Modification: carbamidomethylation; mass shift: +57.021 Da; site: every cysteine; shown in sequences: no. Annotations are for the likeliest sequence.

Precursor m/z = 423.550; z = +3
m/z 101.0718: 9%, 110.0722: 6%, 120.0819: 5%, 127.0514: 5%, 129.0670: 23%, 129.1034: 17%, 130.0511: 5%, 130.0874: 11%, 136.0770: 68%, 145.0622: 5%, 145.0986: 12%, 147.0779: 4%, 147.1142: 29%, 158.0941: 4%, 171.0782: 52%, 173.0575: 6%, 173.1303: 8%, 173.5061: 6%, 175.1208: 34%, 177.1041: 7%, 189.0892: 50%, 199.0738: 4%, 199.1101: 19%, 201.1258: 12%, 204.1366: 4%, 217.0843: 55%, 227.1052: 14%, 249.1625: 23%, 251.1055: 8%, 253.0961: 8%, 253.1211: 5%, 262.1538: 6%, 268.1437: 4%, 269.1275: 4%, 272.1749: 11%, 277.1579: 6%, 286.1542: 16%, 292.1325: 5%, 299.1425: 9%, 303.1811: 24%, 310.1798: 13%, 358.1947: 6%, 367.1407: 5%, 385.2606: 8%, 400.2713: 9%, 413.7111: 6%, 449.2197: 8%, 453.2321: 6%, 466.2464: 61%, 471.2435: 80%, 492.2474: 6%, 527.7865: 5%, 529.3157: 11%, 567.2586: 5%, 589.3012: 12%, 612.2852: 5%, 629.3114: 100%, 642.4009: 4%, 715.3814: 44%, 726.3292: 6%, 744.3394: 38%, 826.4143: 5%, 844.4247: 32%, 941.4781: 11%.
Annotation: 175.12 (y1 +R) | 262.15 (y2 +S) | 492.25 (y4 +TE) | 589.30 (y5 +P) | 201.13 (b2 +TV) | 567.26 (b5 +DHN) | 158.09 (y1-NH3) | 173.13 (a2) | 110.07 (immonium H)
Sequence: TVDHNIPTESR [0.90]
Formula: C52H85N17O20; Theoretical neutral mass: 1267.6157 Da; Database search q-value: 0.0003; Source protein: 3-isopropylmalate dehydratase (LEU1, P07264); Species: Saccharomyces cerevisiae; Residues the ladder does not order: T1-V2, D3-N5, T8-E9

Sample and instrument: This sample is of Saccharomyces cerevisiae origin. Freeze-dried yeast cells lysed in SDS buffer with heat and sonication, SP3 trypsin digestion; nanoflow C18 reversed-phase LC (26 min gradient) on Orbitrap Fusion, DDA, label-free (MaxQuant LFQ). Sample conditions: method: nano C18 LC, Orbitrap Fusion DDA, label-free. Digestion was done with trypsin. Ions fragmented via HCD.